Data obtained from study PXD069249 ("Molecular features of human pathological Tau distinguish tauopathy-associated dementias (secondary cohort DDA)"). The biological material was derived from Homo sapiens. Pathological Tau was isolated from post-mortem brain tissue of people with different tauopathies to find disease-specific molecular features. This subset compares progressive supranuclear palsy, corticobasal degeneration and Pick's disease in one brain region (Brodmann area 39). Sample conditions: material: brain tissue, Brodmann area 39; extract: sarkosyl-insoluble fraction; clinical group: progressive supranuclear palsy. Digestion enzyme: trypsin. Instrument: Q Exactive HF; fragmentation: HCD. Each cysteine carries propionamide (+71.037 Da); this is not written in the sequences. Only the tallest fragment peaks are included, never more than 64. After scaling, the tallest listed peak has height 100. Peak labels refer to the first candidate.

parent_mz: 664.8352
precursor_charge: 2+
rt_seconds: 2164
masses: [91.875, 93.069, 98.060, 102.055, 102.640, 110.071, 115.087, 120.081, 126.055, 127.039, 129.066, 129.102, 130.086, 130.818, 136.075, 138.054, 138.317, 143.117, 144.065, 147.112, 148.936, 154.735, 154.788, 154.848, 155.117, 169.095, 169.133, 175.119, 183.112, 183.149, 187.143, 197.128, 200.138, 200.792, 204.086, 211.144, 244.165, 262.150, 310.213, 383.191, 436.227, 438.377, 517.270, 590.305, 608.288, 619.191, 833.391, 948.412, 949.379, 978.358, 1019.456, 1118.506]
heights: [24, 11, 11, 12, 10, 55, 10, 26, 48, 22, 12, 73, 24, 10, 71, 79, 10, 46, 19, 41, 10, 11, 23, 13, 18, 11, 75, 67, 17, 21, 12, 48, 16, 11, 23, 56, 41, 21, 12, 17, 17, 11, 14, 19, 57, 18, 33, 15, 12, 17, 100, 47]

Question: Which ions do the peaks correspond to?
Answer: 175.119 = y1; 590.305 = y4; 833.391 = y6; 948.412 = y7; 1019.456 = y8; 1118.506 = y9; 608.288 = y10^2; 211.144 = b2; 310.213 = b3; 183.149 = a2; 383.191 = int. PVAD

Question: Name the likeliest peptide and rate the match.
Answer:
* LPVADQDQCIR: 0.99

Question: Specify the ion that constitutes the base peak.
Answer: The ion at m/z 1019.456 is y8, corresponding to the last 8 residues (ADQDQCIR), charge 1+.

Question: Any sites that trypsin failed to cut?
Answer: No missed cleavages.